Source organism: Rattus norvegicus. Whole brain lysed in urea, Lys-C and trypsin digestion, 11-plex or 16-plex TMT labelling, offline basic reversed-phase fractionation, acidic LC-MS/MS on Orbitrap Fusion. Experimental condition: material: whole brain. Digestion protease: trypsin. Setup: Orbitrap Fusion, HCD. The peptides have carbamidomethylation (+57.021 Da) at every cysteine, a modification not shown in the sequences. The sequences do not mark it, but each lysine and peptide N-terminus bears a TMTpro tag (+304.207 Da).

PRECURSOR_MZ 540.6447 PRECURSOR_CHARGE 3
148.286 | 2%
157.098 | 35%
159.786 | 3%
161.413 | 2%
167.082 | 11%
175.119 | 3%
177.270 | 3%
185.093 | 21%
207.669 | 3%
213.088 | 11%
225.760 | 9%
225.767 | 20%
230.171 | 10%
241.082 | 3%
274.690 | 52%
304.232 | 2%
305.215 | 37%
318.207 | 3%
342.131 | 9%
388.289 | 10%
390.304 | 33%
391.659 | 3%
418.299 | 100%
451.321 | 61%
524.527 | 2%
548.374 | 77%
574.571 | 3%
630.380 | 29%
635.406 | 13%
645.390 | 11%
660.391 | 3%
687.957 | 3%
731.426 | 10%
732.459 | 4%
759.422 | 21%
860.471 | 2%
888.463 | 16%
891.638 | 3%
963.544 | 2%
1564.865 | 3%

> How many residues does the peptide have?
A total of 9 residues.

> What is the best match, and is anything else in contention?
LPDEEPSPK (99%)

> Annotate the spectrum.
y1: 451.321
y2: 548.374
y2^2: 274.690
y3: 635.406
y3^2: 318.207
y4: 732.459
b1: 418.299
b3: 630.380
b4: 759.422
b5: 888.463
a1: 390.304
a4: 731.426
a5: 860.471
internal PS-CO: 157.098
internal PS-H2O: 167.082
internal PS: 185.093
internal PD: 213.088
internal PDE: 342.131
whole tag: 305.215